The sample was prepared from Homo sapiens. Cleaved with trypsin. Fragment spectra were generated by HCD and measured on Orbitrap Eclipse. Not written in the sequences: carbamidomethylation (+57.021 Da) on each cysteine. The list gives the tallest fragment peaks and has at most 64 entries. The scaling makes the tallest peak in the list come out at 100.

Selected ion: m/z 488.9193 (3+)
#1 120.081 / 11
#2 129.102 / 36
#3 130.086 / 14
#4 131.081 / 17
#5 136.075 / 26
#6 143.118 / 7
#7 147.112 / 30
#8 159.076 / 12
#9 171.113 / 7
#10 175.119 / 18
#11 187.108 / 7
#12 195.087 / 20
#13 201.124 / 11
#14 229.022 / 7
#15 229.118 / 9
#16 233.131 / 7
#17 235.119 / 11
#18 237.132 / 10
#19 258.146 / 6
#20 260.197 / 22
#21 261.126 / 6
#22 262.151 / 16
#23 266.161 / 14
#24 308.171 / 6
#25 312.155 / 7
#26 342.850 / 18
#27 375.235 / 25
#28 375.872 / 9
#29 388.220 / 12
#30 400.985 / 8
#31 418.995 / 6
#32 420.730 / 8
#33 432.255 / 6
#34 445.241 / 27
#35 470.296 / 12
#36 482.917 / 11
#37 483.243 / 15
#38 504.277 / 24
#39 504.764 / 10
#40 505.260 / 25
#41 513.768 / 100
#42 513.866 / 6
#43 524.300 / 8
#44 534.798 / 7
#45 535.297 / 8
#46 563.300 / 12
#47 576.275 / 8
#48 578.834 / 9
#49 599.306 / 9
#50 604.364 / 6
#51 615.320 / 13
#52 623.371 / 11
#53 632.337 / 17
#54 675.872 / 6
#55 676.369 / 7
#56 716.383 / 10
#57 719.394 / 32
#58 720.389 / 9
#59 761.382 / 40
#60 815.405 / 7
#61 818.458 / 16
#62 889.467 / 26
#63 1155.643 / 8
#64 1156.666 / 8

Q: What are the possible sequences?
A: (-17.03)-QDLVHKEQELSR [99%]

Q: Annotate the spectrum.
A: y1+ = 175.119; y2+ = 262.151; y3+ = 375.235; y4+ = 504.277; y5+ = 632.337; y6+ = 761.382; y7+ = 889.467; y7++ = 445.241; y8++ = 513.768; y9++ = 563.300; y9+++ = 375.872; b5+ = 576.275; y5-NH3+ = 615.320; y8-H2O++ = 504.764; y8-NH3++ = 505.260; b7-H2O+ = 815.405; a3+ = 312.155; precursor-H2O+++ = 482.917; precursor-NH3+++ = 483.243; internal-LS = 201.124; internal-DL = 229.118; internal-VH = 237.132; internal-KE = 258.146; internal-HK = 266.161
Further peaks fit a co-eluting peptide: IGHPHGLQVTYLK (3+, m/z 488.28): y1+ = 147.112; b2+ = 171.113; y2+ = 260.197; b3+ = 308.171; b6+ = 599.306; y5+ = 623.371; y10+ = 1155.643